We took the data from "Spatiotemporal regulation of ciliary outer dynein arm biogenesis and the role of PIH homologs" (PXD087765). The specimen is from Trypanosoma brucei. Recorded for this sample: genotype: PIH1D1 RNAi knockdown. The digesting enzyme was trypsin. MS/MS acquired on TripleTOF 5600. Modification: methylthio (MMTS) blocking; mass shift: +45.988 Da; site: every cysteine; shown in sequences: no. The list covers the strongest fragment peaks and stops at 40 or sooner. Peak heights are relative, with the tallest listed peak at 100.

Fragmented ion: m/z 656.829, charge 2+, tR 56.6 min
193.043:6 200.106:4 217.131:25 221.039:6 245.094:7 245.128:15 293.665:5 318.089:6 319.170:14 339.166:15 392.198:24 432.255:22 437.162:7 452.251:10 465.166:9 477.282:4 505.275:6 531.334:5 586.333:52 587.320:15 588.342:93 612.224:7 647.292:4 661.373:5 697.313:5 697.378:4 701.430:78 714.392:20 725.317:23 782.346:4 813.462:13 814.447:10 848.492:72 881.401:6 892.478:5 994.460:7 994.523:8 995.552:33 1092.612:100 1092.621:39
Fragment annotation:
193.043 a2
221.039 b2
245.128 y2-NH3
318.089 b3
319.170 y3
392.198 int PFF
432.255 y4
437.162 a4
465.166 b4
505.275 int PFFL
531.334 y5
588.342 y6
612.224 b5
661.373 int PFFLGV
697.313 a6
701.430 y7
725.317 b6
782.346 b7
848.492 y8
881.401 b8
994.460 b9
995.552 y9
1092.621 y10
Putative peptide: CAPFFLGVLGSR - secure
Modified residues: only the fixed ones | Intensity explained: 62% | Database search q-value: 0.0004 | From protein: Telomerase-associated protein, putative (Tb07.29K4.430, Q57VS9) | Neutral mass: 1311.643 Da